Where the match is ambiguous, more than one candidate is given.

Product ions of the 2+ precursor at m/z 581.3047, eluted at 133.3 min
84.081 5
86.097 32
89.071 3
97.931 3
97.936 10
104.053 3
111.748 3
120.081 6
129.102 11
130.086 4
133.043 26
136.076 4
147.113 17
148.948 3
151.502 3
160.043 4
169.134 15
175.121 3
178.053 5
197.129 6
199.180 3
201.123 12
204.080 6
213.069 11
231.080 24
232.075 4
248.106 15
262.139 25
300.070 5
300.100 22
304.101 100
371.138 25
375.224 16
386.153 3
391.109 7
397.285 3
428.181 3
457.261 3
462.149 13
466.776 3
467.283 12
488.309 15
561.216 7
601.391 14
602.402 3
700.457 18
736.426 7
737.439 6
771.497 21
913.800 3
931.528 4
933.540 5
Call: (fo)-MAC(cam)AVLLLDK (high)
Chemical formula: C50H88N12O15S2
Protein match: Vitellogenin (NEMVEDRAFT_v1g205229, A7S177)
Protein positions: 632-641
Protein's organism: Nematostella vectensis
Observed mass: 1160.595 Da
Fragment annotation: 147.11 [y1], 262.14 [y2], 375.22 [y3], 488.31 [y4], 601.39 [y5], 700.46 [y6], 771.50 [y7], 931.53 [y8], 160.04 [b1], 231.08 [b2], 391.11 [b3], 462.15 [b4], 561.22 [b5], 129.10 [y1-H2O], 130.09 [y1-NH3], 457.26 [y8-H2O^2], 213.07 [b2-H2O], 204.08 [int. AC(cam)-CO], 232.08 [int. AC(cam)], 84.08 [imm K-NH3], 86.10 [imm L/I], 104.05 [imm M], 133.04 [imm C(cam)]

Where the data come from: Derived from Nematostella vectensis. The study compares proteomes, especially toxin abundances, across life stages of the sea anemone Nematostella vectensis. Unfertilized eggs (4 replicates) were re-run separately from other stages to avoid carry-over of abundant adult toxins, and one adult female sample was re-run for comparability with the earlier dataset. Proteolysis: trypsin. Instrument: Q Exactive (fragmentation by HCD).